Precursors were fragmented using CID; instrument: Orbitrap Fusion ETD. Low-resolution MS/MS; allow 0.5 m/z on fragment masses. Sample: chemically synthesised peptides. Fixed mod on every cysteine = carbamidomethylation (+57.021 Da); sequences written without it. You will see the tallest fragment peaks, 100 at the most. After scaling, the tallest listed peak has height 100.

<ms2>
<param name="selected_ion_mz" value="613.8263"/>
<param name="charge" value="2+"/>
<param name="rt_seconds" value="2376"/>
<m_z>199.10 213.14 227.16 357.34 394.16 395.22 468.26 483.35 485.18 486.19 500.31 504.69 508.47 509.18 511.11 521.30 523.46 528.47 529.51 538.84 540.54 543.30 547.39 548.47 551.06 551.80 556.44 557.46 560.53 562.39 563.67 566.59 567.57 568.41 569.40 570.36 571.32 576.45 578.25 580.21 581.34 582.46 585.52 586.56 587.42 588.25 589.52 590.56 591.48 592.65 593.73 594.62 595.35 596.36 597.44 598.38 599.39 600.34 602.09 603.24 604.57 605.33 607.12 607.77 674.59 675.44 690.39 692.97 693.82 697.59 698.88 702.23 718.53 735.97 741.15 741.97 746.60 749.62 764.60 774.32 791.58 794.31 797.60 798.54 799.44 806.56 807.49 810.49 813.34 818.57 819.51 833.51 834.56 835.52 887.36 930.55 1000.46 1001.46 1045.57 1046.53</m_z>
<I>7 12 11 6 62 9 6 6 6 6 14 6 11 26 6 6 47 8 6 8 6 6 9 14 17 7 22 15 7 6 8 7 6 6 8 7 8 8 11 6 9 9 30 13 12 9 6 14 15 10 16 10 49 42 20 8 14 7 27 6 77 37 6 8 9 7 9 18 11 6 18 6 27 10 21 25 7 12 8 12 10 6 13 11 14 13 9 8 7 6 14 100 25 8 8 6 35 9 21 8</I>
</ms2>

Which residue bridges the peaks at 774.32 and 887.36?
The distance between the peaks is 113.04, which fits the residue mass of leucine or isoleucine (L/I), 113.08.

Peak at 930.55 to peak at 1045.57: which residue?
The spacing of 115.02 matches aspartate (D), whose residue mass is 115.03.

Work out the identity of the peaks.
y3 at 394.16, y4 at 509.18, y5 at 580.21, y7 at 774.32, y8 at 887.36, y9 at 1000.46, b2 at 227.16, b7 at 718.53, b8 at 833.51, b9 at 930.55, b10 at 1045.57, b10++ at 523.46, a2 at 199.10, prec-H2O++ at 604.57, y3 iso1 at 395.22, b8 iso1 at 834.56, y9 iso1 at 1001.46, b10 iso1 at 1046.53

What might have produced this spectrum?
LLLLHGADPDY, high, 99%

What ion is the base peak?
The annotation at m/z 833.51 is b8, which stands for the first 8 residues (LLLLHGAD), charge 1+.

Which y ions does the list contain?
y3, y4, y5, y7, y8 and y9.